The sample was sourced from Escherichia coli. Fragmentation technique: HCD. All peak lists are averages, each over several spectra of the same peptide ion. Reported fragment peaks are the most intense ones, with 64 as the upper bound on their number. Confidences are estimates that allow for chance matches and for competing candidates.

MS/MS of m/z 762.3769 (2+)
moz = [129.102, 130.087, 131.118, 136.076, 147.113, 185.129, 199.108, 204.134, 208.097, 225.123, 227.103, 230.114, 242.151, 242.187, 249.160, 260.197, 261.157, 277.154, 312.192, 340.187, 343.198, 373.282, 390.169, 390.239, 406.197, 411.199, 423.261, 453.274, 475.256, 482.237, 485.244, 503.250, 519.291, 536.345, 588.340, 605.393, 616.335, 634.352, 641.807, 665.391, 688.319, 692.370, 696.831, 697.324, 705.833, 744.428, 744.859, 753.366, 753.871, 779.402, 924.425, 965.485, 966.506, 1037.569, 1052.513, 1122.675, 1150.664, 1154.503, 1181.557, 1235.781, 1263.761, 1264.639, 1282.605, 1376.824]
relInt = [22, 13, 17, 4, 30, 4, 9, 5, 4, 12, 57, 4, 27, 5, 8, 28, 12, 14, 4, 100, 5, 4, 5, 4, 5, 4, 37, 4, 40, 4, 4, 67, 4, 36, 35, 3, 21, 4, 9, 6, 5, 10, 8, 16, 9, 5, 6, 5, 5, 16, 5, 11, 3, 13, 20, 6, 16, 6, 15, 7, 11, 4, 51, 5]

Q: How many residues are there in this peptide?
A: Number of residues: 14.

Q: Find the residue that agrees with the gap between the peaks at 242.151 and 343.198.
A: The observed gap, 101.047, agrees with the residue mass of threonine (T), 101.048.

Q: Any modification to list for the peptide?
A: Yes, this peptide carries a sodium ion in place of a proton on the C-terminus.

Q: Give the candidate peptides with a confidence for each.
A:
1. IQTESWSPLAQGGK, carrying a sodium ion in place of a proton (+21.982 Da) at an undetermined site (firm, 99%)

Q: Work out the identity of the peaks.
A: y_4 411.20, y_5 482.24, y_7 692.37, y_8 779.40, y_9 965.49, y_10 1052.51, y_11 1181.56, y_12 1282.61, y_12 2+ 641.81, y_13 2+ 705.83, b_2 242.15, b_3 343.20, y_13-H2O 2+ 696.83, y_13-NH3 2+ 697.32, b_2-NH3 225.12, parent-H2O 2+ 753.37, parent-NH3 2+ 753.87

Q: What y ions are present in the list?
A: y4, y5, y7, y8, y9, y10, y11, y12 and y13.

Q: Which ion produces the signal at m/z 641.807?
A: That's y_12 2+ at m/z 641.807, in other words the last 12 residues (TESWSPLAQGGK), charge 2+.

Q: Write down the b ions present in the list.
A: b2 and b3.

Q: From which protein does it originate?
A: Methylglyoxal reductase DkgA (dkgA, Q46857), residues 181 to 194.